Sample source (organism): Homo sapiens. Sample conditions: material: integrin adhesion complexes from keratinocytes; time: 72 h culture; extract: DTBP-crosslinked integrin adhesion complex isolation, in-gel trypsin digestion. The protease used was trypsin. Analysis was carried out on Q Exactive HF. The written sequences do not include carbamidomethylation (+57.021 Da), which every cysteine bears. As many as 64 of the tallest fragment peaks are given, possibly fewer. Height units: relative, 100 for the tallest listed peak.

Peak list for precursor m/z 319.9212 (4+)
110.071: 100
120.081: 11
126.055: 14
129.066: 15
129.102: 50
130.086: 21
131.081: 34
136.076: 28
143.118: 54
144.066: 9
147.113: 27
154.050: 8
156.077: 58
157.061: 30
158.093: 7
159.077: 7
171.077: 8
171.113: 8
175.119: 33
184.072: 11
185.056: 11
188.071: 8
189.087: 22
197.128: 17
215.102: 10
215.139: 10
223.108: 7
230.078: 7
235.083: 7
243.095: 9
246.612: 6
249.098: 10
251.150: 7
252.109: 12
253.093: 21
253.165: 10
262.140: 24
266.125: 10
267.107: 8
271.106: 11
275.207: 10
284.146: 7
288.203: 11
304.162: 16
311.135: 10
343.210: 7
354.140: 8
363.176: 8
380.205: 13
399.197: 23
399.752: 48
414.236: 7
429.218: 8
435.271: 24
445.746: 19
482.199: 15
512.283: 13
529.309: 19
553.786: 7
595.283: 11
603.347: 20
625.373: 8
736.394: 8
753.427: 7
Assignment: AVSEHQLLHDK
Conf.: 0.99
Elemental formula: C55H89N17O18; Error: -1.1 ppm; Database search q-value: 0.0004; Protein match: Parathyroid hormone-related protein (PTHLH, P12272); Taxon: Homo sapiens; Observed mass: 1275.656 Da
Marked peaks:
  110.071 imm(H)
  129.102 y1-H2O
  130.086 y1-NH3
  143.118 a2
  147.113 y1
  171.113 b2
  262.140 y2
  354.140 internal SEH
  399.197 y3
  445.746 y7^2
  482.199 internal SEHQ
  512.283 y4
  553.786 y9^2
  625.373 y5
  736.394 y6-NH3
  753.427 y6